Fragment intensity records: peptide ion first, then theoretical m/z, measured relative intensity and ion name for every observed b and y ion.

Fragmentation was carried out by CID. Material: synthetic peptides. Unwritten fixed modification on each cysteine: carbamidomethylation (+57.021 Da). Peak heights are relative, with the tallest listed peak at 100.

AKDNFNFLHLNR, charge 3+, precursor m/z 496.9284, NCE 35
645.323=100 = y10(2+)
539.305=25 = y4
402.246=13 = y3
587.809=8 = y9(2+)
530.788=8 = y8(2+)
270.156=7 = y4(2+)
837.389=6 = b7
652.389=6 = y5
544.270=5 = b9(2+)
457.254=5 = y7(2+)
200.139=4 = b2
950.473=3 = b8
289.162=3 = y2
400.232=2 = y6(2+)
690.321=2 = b6
419.198=2 = b7(2+)
799.457=2 = y6
709.370=2 = y11(2+)
600.812=2 = b10(2+)
326.698=2 = y5(2+)
315.166=2 = b3
913.500=2 = y7
175.119=1 = y1
657.833=1 = b11(2+)
576.278=1 = b5
429.209=1 = b4
215.108=1 = b4(2+)
345.664=1 = b6(2+)
158.087=1 = b3(2+)
1060.569=1 = y8
1087.532=1 = b9
1174.612=1 = y9
145.085=1 = y2(2+)

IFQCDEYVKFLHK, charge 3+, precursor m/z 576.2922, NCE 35
733.858=100 = y11(2+)
807.393=39 = y12(2+)
669.829=28 = y10(2+)
261.160=12 = b2
790.882=5 = b12(2+)
389.218=3 = b3
544.324=2 = y4
467.779=2 = y7(2+)
664.276=1 = b5
672.419=1 = y5
549.249=1 = b4
1055.450=1 = b8
793.319=1 = b6
771.488=1 = y6
284.172=1 = y2
1063.594=1 = y8
397.256=1 = y3
386.247=1 = y6(2+)
934.551=1 = y7
1183.545=1 = b9
956.382=1 = b7
1178.620=1 = y9
336.713=1 = y5(2+)
722.352=1 = b11(2+)
1338.651=1 = y10
1330.614=1 = b10
1443.698=1 = b11
199.132=1 = y3(2+)
532.300=1 = y8(2+)

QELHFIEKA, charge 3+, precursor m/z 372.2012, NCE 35
429.248=100 = y7(2+)
347.193=49 = y3
304.176=33 = y5(2+)
460.277=16 = y4
372.706=16 = y6(2+)
607.345=11 = y5
513.274=10 = b8(2+)
493.769=8 = y8(2+)
508.251=8 = b4
258.108=6 = b2
328.164=6 = b5(2+)
218.150=4 = y2
655.320=4 = b5
254.629=4 = b4(2+)
230.642=2 = y4(2+)
744.404=1 = y6
371.193=1 = b3
897.446=1 = b7
174.100=1 = y3(2+)
768.404=1 = b6

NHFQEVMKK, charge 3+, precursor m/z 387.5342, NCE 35
381.713=100 = y6(2+)
406.248=48 = y3
455.247=35 = y7(2+)
656.279=27 = b5
253.162=25 = y4(2+)
505.317=22 = y4
252.109=20 = b2
378.177=18 = b6(2+)
523.776=16 = y8(2+)
527.236=13 = b4
328.643=8 = b5(2+)
264.122=8 = b4(2+)
634.359=8 = y5
399.178=6 = b3
147.113=5 = y1
275.208=4 = y2
755.347=3 = b6
203.628=2 = y3(2+)
886.388=2 = b7
200.092=1 = b3(2+)
138.108=1 = y2(2+)
909.486=1 = y7
762.418=1 = y6

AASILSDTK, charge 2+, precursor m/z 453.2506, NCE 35
563.304=100 = y5
343.198=25 = b4
763.420=16 = y7
248.160=14 = y2
658.341=7 = b7
230.114=5 = b3
676.388=4 = y6
382.213=4 = y7(2+)
143.081=2 = b2
363.187=2 = y3
417.732=2 = y8(2+)
759.388=1 = b8
543.314=1 = b6
147.113=1 = y1
834.457=1 = y8
282.155=1 = y5(2+)
450.219=1 = y4

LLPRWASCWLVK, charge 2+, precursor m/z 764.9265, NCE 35
708.384=100 = y11(2+)
737.446=30 = b6
1283.672=28 = b10
651.842=28 = y10(2+)
1382.740=25 = b11
585.797=24 = b9(2+)
1170.588=17 = b9
642.340=16 = b10(2+)
984.508=14 = b8
705.375=10 = y5
824.478=6 = b7
666.409=6 = b5
359.265=6 = y3
1049.524=6 = y8
545.345=6 = y4
792.407=5 = y6
1302.678=5 = y10
246.181=5 = y2
480.329=5 = b4
603.316=4 = y9(2+)
863.444=3 = y7
369.227=3 = b6(2+)
432.226=2 = y7(2+)
525.266=2 = y8(2+)
324.228=1 = b3
1205.625=1 = y9
227.175=1 = b2
396.707=1 = y6(2+)
1415.762=1 = y11

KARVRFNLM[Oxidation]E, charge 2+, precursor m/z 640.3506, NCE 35
576.303=100 = y9(2+)
566.824=75 = b9(2+)
924.461=20 = y7
611.410=16 = b5
436.764=14 = b7(2+)
493.306=13 = b8(2+)
540.785=12 = y8(2+)
356.240=8 = b3
522.223=7 = y4
825.392=6 = y6
462.734=5 = y7(2+)
1132.641=5 = b9
1151.599=4 = y9
295.096=4 = y2
455.309=3 = b4
758.478=3 = b6
669.291=2 = y5
985.605=2 = b8
379.743=2 = b6(2+)
408.180=2 = y3
1080.562=2 = y8
413.200=2 = y6(2+)
872.521=1 = b7
200.139=1 = b2
306.209=1 = b5(2+)